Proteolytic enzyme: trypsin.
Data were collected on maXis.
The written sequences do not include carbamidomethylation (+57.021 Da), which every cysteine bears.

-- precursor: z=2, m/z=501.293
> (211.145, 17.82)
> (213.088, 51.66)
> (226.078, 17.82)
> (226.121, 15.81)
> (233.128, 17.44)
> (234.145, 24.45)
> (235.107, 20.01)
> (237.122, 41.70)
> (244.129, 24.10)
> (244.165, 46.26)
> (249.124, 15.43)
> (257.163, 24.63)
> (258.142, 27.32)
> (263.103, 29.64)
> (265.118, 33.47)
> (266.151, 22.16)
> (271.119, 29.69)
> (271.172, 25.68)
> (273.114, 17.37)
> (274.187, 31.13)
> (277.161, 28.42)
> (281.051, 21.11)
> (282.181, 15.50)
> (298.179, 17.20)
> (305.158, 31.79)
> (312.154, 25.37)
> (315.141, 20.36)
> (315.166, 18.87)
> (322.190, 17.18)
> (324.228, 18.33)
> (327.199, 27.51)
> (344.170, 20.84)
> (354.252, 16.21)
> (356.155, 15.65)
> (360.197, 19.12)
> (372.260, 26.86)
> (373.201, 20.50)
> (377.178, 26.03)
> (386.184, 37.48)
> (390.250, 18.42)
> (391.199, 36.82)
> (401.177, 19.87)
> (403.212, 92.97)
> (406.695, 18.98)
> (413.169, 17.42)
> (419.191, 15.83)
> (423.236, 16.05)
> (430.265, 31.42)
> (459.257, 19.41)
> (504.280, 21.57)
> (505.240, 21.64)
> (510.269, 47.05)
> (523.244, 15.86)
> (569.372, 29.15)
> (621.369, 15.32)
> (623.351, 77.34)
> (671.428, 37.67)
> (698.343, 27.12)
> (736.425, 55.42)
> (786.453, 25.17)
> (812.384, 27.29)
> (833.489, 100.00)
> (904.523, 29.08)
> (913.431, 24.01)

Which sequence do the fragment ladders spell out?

Precursor neutral mass is 1000.571 Da (m/z 501.293, charge state 2+).

Start at 19.018 (water plus a proton) and follow the y series from the C-terminus:
y2 322.190: +303.172 = possibly F + R
y3 423.236: +101.046 = T
y4 510.269: +87.033 = S
y5 623.351: +113.082 = L/I
y6 736.425: +113.074 = L/I
y7 833.489: +97.064 = P
y8 904.523: +71.034 = A
Going from the last y ion to the whole peptide (MH+): 97.06 = P

That gives PAPLLST{303.172}; these steps do not settle the rest. L stands for leucine or isoleucine, which have the same mass.

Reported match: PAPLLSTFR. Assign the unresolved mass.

303.172 Da is FR, whose residues add up to 303.170.
Calculated mass 1000.571 Da; observed 1000.571 Da.

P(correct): 99%
Marked peaks: b3 (266.151) | int. APL (282.181) | y2-17 (305.158) | y2 (322.190) | int. PLL (324.228) | y3 (423.236) | y4 (510.269) | y5 (623.351) | y6 (736.425) | y7 (833.489) | y8 (904.523)